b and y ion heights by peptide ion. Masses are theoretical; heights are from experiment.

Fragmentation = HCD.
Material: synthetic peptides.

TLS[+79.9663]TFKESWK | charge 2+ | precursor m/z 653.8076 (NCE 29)
[147.113,90] [y1] [215.139,75] [b2] [333.192,29] [y2] [382.137,12] [b3] [420.224,50] [y3] [463.243,15] [y7++] [546.742,80] [y8++] [549.267,38] [y4]
[677.362,51] [y5] [824.430,60] [y6] [925.478,100] [y7] [974.423,8] [b8] [1092.476,60] [y8]

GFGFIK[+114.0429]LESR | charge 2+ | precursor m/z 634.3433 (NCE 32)
[175.119,6] [y1] [205.097,22] [b2] [262.119,29] [b3] [262.151,27] [y2] [373.711,5] [y5++] [391.194,21] [y3] [409.187,12] [b4] [430.253,18] [y6++]
[503.788,16] [y7++] [504.278,49] [y4] [522.271,4] [b5] [532.298,11] [y8++] [605.833,4] [y9++] [746.416,100] [y5] [764.409,5] [b6] [859.500,73] [y6]
[877.493,1] [b7] [1006.568,16] [y7] [1063.589,51] [y8]

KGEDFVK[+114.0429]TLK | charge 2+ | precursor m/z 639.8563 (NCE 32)
[147.113,35] [y1] [186.124,10] [b2] [260.197,21] [y2] [315.166,12] [b3] [361.245,27] [y3] [430.193,26] [b4] [459.738,2] [b7++] [510.261,5] [b8++]
[566.803,5] [b9++] [575.809,3] [y9++] [577.262,10] [b5] [603.382,40] [y4] [676.330,30] [b6] [702.451,25] [y5] [849.519,37] [y6] [918.468,23] [b7]
[964.546,30] [y7] [1019.516,19] [b8] [1093.589,26] [y8] [1132.600,25] [b9] [1150.610,100] [y9]

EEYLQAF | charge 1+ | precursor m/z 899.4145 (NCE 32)
[166.086,30] [y1] [237.123,4] [y2] [259.092,100] [b2] [365.182,10] [y3] [422.156,79] [b3] [478.266,1] [y4] [535.240,13] [b4] [663.298,4] [b5]
[734.336,5] [b6]

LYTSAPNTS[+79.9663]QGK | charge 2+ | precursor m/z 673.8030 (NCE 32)
[147.113,10] [y1] [204.134,7] [y2] [277.155,91] [b2] [332.193,13] [y3] [378.202,17] [b3] [406.171,28] [y7++] [499.191,9] [y4] [536.271,6] [b5]
[811.335,100] [y7] [882.372,22] [y8] [969.404,31] [y9] [1070.451,32] [y10]

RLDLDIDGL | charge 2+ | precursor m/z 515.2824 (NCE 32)
[132.102,23] [y1] [189.123,25] [y2] [270.192,2] [b2] [304.150,4] [y3] [385.219,22] [b3] [498.303,9] [b4] [613.330,100] [b5] [726.414,21] [b6]
[841.441,44] [b7] [898.463,27] [b8]

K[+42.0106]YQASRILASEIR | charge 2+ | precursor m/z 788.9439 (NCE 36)
[175.119,47] [y1] [288.203,100] [y2] [334.176,21] [b2] [445.248,3] [b7++] [462.235,16] [b3] [501.790,2] [b8++] [533.272,3] [b4] [537.309,3] [b9++]
[575.315,10] [y5] [622.359,8] [y11++] [688.399,12] [y6] [703.891,4] [y12++] [776.405,8] [b6] [801.483,17] [y7] [889.489,3] [b7] [1002.573,9] [b8]
[1073.610,4] [b9] [1160.642,9] [b10] [1289.685,75] [b11] [1402.769,9] [b12]